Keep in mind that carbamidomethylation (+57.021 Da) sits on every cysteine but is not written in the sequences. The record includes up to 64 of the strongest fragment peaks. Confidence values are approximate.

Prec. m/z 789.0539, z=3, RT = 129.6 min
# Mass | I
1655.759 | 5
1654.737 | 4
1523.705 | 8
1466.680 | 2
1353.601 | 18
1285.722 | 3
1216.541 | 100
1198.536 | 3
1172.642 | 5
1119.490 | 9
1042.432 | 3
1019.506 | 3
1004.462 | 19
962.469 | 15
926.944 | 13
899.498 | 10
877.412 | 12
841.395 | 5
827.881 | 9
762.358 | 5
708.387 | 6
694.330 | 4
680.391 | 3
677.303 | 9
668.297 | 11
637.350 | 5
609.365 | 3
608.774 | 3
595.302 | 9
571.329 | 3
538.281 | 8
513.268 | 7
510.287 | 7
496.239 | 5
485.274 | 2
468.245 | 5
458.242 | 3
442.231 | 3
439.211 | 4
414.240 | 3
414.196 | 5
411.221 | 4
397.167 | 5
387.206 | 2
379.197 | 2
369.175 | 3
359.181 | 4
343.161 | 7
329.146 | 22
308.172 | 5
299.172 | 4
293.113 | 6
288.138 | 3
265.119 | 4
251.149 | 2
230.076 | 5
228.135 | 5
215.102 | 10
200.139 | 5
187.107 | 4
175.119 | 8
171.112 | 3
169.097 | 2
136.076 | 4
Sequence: VDNLAVVMGLHPD(-18.01)YFTSFW(+15.99)R
Estimated confidence: 0.40
Next best: something unlisted 0.60
Measured neutral mass: 2364.140 Da
Matched peaks:
* 1216.541 = y9
* 329.146 = b3
* 1004.462 = y7-H2O
* 1353.601 = y10
* 962.469 = y16^2
* 926.944 = y15^2
* 877.412 = y14^2
* 668.297 = y10-H2O^2
* 215.102 = b2
* 1119.490 = y8
* 827.881 = y13^2
* 677.303 = y10^2
* 175.119 = y1
* 1523.705 = y12
* 343.161 = int. DNL
* 513.268 = b5
* 230.076 = int. DN
* 762.358 = y12^2
* 496.239 = b5-NH3
* 841.395 = y6-H2O
* 414.196 = int. DNLA
* 200.139 = int. NL-CO
* 228.135 = int. NL
* 308.172 = int. GLH
* 439.211 = int. MGLH
* 187.107 = a2
* 1654.737 = y13
* 694.330 = y5-H2O
* 359.181 = y2-H2O
* 299.172 = int. NLA
* 136.076 = immonium Y
* 288.138 = int. VMG
* 442.231 = b4
* 171.112 = int. AV
* 608.774 = y9^2
* 1198.536 = y9-H2O
* 251.149 = int. LH
* 1466.680 = y11
* 485.274 = a5
* 387.206 = int. VVMG

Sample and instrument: The sample is from Homo sapiens. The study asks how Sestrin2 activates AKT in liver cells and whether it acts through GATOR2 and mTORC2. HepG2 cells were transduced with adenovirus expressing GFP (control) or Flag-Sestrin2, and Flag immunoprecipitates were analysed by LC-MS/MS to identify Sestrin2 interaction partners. Sample conditions: strain: HepG2; material: cell lysate; extract: anti-Flag pull-down; time: 24 h after adenovirus. Digestion protease: trypsin. Data were collected with HCD fragmentation on Orbitrap Fusion.